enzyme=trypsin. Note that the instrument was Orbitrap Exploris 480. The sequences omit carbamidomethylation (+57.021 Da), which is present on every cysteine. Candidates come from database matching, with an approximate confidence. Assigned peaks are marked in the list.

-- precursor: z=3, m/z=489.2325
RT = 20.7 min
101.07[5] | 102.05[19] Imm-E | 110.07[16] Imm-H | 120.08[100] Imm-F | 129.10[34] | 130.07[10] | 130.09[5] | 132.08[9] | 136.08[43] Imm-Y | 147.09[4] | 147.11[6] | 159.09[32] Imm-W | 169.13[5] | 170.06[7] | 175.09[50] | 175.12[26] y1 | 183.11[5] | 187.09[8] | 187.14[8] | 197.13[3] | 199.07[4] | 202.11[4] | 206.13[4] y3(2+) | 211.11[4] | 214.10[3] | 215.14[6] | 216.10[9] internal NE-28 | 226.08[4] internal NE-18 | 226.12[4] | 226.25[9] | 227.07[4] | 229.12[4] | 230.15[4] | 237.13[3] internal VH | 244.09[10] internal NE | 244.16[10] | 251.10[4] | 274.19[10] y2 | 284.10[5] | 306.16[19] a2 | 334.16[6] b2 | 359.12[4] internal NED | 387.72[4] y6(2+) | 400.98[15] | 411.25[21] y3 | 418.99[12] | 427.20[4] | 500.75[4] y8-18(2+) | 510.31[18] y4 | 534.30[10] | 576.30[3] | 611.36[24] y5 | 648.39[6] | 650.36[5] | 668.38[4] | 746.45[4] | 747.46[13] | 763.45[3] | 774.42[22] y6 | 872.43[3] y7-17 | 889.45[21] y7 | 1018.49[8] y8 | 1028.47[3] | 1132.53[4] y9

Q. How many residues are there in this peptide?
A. A total of 11 residues.

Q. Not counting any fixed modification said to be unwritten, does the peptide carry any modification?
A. No modifications to list.

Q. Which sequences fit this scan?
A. FWNEDYTVHVR (prob. 99%)

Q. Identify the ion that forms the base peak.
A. m/z: 120.08 | Ion: Imm-F | Description: the immonium ion of phenylalanine